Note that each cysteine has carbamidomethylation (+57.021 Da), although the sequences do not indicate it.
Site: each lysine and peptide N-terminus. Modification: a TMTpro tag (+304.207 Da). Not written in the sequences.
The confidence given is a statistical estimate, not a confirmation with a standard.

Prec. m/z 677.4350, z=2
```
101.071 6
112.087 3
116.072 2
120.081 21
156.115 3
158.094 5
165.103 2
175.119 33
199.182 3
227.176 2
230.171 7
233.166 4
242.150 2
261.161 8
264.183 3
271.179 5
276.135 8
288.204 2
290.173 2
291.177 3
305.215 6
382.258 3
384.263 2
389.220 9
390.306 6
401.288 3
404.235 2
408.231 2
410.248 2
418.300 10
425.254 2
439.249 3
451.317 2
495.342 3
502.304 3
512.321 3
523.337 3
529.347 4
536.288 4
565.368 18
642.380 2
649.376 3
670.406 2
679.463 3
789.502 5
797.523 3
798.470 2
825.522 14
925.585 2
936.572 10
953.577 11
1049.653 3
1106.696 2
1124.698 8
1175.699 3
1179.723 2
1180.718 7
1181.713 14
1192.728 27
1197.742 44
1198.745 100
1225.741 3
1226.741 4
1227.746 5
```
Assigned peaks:
mz,ion
101.071,imm(Q)
112.087,imm(R-17)
120.081,imm(F)
158.094,y1-17
175.119,y1
271.179,y2-17
288.204,y2
305.215,intact tag
384.263,y3-17
389.220,int LFQ
390.306,a1
401.288,y3
408.231,int FLF
418.300,b1
502.304,int LFQL
512.321,y4-17
529.347,y4
536.288,int FLFQ
565.368,b2
789.502,y6
797.523,a4
825.522,b4
925.585,a5
936.572,y7
953.577,b5
ID: LFLFQLLR
Estimated confidence: confident
Precursor error: +3.7 ppm | Neutral mass: 1352.855 Da | Order taken from the database: L3-F4

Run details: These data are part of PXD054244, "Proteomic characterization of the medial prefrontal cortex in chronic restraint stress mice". The sample was obtained from Mus musculus. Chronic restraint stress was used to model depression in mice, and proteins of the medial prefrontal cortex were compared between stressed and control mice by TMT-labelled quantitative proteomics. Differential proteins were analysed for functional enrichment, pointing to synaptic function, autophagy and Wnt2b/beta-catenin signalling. Sample conditions: material: medial prefrontal cortex. Digestion was done with trypsin. Analysis was carried out on Orbitrap Fusion Lumos.